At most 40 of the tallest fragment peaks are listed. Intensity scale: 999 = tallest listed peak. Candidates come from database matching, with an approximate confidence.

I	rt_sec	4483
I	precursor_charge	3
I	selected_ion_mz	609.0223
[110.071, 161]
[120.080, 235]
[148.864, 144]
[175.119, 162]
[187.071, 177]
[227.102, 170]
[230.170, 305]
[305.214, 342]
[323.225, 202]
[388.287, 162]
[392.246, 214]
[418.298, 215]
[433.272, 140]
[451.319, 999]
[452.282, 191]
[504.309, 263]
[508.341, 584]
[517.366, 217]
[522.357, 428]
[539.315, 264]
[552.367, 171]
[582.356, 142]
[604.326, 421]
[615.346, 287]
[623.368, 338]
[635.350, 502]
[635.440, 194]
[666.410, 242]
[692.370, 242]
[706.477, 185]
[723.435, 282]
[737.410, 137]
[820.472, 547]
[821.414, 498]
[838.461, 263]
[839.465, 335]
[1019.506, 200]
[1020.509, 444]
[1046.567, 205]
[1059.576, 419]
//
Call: [TMTpro]-QAMGEQAVALAK[TMTpro] (99%)
Modifications: a TMTpro tag on the N-terminus and a TMTpro tag on K12
Chemical formula: C67[13C]14H139N17[15N]4O23S
Share of listed intensity explained: 36%
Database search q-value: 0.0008
Protein: Propionyl-CoA carboxylase alpha chain, mitochondrial (Pcca, Q91ZA3)
Position in protein: 310-321
Annotation:
m/z 305.21: tag ion
m/z 433.27: b1
m/z 451.32: y1
m/z 504.31: b2
m/z 522.36: y2
m/z 635.35: b3
m/z 635.44: y3
m/z 692.37: b4
m/z 706.48: y4
m/z 821.41: b5
m/z 1020.51: b7

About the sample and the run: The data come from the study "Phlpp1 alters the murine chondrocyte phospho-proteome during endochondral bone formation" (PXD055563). Species: Mus musculus. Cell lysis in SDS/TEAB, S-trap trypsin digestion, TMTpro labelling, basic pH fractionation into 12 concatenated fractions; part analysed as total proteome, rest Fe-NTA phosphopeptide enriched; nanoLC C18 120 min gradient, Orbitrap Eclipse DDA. Sample details: material: chondrocytes; extract: total protein (unenriched); fraction: 06. Peptides were produced with trypsin as the protease.